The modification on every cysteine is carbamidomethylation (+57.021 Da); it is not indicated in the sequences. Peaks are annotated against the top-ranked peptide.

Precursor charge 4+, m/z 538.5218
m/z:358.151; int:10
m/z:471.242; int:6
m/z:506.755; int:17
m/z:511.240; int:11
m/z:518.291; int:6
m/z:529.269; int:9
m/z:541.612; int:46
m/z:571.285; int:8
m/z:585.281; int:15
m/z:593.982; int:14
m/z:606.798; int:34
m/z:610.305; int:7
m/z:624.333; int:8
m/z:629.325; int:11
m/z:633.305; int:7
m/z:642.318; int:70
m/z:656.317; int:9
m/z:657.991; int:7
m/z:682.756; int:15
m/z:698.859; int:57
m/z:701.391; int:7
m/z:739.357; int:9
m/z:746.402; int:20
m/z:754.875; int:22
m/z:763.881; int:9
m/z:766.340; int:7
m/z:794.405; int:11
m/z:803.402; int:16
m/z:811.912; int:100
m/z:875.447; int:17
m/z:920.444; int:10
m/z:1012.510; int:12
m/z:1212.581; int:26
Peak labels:
518.291	y4
746.402	y6 +EV
875.447	y7 +E
1012.510	y8 +H
506.755	y8++
571.285	y9++ +E
1212.581	y10 +A
606.798	y10++
642.318	y11++ +A
698.859	y12++ +L
811.912	y14++ +PE
541.612	y14+++
529.269	b5
633.305	y11-H2O++
754.875	y13-NH3++
803.402	y14-NH3++
Likeliest peptide: AQISEPELAAEHEEVKENK
Confidence: near certain
Lower-ranked matches: -
Formula: C91H147N25O35 | Theoretical neutral mass: 2150.0491 Da | Mass error: +4.2 ppm | Matched intensity: 74% | Cleavages seen: 9 of 18 | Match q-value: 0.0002 | Precursor neutral mass: 2150.058 Da | Order not shown by the fragments: A1-E5, P6-E7, E14-V15, K16-K19

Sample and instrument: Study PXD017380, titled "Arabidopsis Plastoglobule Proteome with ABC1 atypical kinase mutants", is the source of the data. Material from Arabidopsis thaliana was analysed. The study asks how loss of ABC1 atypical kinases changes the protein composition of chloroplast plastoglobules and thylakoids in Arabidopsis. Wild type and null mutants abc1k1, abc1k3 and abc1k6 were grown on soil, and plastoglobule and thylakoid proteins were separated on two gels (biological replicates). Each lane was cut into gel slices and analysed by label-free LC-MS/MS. Sample details: strain: Col-0; time: 2.5 weeks growth; medium: soil, 16 hour photoperiod. Peptides were produced with trypsin as the protease. MS used: Q Exactive.